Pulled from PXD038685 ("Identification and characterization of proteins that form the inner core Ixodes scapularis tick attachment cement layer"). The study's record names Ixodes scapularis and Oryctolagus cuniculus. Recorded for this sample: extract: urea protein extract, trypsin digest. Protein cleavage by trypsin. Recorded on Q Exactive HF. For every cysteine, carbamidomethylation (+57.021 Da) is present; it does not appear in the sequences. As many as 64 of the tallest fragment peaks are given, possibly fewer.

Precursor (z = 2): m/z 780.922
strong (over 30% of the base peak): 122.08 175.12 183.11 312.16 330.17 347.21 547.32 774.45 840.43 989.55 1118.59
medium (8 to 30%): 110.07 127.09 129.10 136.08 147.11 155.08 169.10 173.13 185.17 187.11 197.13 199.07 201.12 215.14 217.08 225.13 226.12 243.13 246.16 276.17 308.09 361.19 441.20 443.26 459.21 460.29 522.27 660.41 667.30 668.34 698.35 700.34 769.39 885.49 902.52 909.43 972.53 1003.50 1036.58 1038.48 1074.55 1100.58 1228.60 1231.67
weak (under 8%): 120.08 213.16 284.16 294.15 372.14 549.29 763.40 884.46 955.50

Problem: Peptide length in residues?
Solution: Its length is 14 residues.

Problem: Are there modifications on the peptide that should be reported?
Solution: None.

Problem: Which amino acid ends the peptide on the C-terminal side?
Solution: Arginine, R.

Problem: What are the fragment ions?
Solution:
175.12: y1
246.16: y2
347.21: y3
460.29: y4
547.32: y5
660.41: y6
774.45: y7
902.52: y8
989.55: y9
1118.59: y10
1231.67: y11
201.12: b2
330.17: b3
443.26: b4
885.49: y8-NH3
1100.58: y10-H2O
183.11: b2-H2O
312.16: b3-H2O
173.13: a2
197.13: internal LT-H2O
199.07: internal SE-H2O
215.14: internal LT
217.08: internal SE
225.13: internal EL-H2O
243.13: internal EL
459.21: internal SELE

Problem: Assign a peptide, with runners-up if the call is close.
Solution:
- ISELESQNLSLTAR (0.99)